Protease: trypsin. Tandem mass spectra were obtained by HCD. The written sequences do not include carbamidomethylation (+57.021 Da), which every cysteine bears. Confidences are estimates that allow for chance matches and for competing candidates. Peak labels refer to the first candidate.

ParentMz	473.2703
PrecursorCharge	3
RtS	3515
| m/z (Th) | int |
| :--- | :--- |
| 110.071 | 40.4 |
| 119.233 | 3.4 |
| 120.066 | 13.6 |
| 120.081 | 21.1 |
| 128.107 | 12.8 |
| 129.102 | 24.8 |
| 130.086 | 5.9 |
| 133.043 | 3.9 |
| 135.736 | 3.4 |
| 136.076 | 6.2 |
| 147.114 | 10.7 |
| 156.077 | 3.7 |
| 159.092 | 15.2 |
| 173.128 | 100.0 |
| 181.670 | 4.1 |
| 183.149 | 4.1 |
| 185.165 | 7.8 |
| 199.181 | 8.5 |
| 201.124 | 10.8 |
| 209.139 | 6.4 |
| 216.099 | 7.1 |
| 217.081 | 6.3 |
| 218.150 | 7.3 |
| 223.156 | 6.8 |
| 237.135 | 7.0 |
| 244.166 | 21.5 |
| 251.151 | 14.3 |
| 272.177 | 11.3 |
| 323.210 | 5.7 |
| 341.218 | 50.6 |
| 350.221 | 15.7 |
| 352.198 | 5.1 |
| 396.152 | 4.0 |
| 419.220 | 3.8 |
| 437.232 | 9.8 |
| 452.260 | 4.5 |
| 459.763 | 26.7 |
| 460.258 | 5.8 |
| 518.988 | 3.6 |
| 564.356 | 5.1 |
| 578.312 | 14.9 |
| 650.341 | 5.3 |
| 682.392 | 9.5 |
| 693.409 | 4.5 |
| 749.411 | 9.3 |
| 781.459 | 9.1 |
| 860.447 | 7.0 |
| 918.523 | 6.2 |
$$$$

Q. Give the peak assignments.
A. 147.114 y1, 244.166 y2, 341.218 y3, 682.392 y6, 781.459 y7, 918.523 y8, 459.763 y8++, 201.124 b2, 129.102 y1-H2O, 130.086 y1-NH3, 323.210 y3-H2O, 173.128 a2, 209.139 internal-HV-CO, 223.156 internal-IH-CO, 237.135 internal-HV, 251.151 internal-IH, 350.221 internal-IHV, 437.232 internal-WIH, 110.071 imm H, 159.092 imm W

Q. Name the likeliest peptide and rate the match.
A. TVWIHVNVQPPK (0.99)

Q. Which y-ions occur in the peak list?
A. y1, y2, y3, y6, y7 and y8.

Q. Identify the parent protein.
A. Matrix-remodeling-associated protein 5 (MXRA5, Q9NR99), residues 2430 to 2441.